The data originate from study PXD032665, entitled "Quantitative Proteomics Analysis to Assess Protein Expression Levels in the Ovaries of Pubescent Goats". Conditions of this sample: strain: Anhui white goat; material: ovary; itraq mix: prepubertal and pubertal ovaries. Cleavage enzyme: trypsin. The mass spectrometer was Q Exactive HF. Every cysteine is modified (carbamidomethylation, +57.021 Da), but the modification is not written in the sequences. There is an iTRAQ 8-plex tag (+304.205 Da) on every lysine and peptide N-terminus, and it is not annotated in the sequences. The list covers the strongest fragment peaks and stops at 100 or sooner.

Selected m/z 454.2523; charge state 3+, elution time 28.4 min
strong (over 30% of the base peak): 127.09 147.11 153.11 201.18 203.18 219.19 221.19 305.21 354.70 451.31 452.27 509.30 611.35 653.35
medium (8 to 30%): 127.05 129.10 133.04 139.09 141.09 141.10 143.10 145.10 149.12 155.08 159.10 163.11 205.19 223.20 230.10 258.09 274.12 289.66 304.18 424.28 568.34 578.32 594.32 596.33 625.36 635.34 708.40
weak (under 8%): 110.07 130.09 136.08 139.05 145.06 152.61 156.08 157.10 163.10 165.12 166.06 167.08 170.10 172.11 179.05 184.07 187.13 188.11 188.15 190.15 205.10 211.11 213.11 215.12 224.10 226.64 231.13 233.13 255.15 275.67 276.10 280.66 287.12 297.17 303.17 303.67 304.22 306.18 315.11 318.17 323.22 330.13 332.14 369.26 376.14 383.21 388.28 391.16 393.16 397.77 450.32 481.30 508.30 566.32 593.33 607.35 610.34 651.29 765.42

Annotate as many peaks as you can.
451.31,y(1) +K
611.35,y(2) +C
306.18,y(2)++
708.40,y(3) +P
354.70,y(3)++
765.42,y(4) +G
383.21,y(4)++
452.27,b(1) +F
509.30,b(2) +G
596.33,b(3) +S
653.35,b(4) +G
593.33,y(2)-H2O
594.32,y(2)-NH3
578.32,b(3)-H2O
635.34,b(4)-H2O
424.28,a(1)
481.30,a(2)
568.34,a(3)
625.36,a(4)
133.04,immonium C(cam)
305.21,tag ion

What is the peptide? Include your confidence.
FGSGPCK (99%)

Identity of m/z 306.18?
The peak at m/z 306.18 comes from y(2)++, that is, the last 2 residues (CK), charge 2+.

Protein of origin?
Adipocyte plasma membrane-associated protein (A0A8C2R9J7), residues 195 to 201 (other genes whose proteins hold it: 2).